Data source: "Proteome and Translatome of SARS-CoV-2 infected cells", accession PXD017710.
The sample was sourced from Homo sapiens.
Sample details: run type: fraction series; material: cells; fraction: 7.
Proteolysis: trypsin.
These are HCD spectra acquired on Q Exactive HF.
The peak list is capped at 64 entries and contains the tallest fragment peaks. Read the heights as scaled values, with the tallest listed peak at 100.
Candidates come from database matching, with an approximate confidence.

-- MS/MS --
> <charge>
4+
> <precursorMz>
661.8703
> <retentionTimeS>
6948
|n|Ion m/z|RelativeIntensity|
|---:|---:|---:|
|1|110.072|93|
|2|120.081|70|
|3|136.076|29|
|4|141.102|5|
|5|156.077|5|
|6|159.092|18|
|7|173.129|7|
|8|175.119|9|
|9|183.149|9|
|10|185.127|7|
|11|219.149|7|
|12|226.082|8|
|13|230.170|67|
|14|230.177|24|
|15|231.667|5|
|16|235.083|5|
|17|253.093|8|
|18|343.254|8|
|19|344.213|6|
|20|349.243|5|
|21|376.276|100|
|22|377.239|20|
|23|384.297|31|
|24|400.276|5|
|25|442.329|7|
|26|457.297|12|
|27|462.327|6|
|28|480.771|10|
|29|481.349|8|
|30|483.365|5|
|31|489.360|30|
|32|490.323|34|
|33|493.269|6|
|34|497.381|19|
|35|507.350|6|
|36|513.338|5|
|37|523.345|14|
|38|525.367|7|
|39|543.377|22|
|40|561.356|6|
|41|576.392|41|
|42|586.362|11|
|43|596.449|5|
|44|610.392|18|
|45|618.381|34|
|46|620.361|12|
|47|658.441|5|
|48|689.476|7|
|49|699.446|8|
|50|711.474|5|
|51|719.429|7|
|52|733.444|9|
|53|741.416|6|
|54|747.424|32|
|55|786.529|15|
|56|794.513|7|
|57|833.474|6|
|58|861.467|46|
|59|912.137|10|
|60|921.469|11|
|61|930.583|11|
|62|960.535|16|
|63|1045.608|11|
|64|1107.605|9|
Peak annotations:
110.072,imm(H)
120.081,imm(F)
230.170,whole tag
253.093,HN[+0.9840] internal
349.243,a1
376.276,y1
377.239,b1
462.327,a2
489.360,y2
490.323,b2
576.392,y3
618.381,b3
689.476,y4
719.429,a4
747.424,b4
786.529,y5
833.474,a5
861.467,b5
930.583,y7
960.535,b6
1045.608,y8
1107.605,b7
Match: [+229.1629]-FIQENVFVAANHN[+0.9840]GSPLSIK[+229.1629] [95%]
Chemical formula: C115[13C]8H192N28[15N]2O34 | Mass error: +3.6 ppm | Share of listed intensity explained: 61% | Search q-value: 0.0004 | Precursor neutral mass: 2643.452 Da | Residues the ladder does not order: V8-H12, G14-S15